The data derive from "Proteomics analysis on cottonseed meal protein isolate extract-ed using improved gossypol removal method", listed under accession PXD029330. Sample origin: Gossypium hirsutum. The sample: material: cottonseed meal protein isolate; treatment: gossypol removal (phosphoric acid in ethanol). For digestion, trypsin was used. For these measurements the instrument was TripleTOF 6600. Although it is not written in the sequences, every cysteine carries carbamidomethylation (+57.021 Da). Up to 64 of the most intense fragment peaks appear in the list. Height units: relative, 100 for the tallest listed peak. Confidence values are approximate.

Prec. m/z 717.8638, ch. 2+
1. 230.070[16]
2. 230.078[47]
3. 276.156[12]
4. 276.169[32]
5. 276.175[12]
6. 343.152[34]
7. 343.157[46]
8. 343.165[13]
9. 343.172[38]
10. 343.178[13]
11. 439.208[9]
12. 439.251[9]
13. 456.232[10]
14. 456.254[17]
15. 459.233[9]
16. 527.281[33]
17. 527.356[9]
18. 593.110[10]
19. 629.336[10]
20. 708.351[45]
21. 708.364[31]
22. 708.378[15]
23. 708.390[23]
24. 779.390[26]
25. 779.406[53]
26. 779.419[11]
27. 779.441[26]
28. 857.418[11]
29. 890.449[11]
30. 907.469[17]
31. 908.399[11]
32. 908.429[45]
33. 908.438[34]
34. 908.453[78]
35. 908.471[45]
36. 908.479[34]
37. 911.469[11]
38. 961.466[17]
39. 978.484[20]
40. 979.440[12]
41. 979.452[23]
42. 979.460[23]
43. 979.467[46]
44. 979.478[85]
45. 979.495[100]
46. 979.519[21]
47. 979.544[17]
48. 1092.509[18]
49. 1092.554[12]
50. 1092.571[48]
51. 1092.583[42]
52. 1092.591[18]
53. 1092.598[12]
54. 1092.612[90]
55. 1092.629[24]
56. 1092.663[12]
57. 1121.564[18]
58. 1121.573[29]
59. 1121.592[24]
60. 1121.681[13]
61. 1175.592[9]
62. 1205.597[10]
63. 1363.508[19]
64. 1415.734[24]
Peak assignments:
b2: 230.078
y2: 276.169
b3: 343.165
b4: 456.254
b5: 527.281
y6: 708.364
y7: 779.406
b8-NH3: 857.418
y8-H2O: 890.449
y8: 908.453
y9-H2O: 961.466
y9: 979.478
y10: 1092.571
Matches:
#1 DNLLAQ(deam)AFGIDTR (prob. 0.99)
Formula: C62H99N17O22 | Calculated mass: 1433.7151 Da | Precursor mass error: -1.4 ppm | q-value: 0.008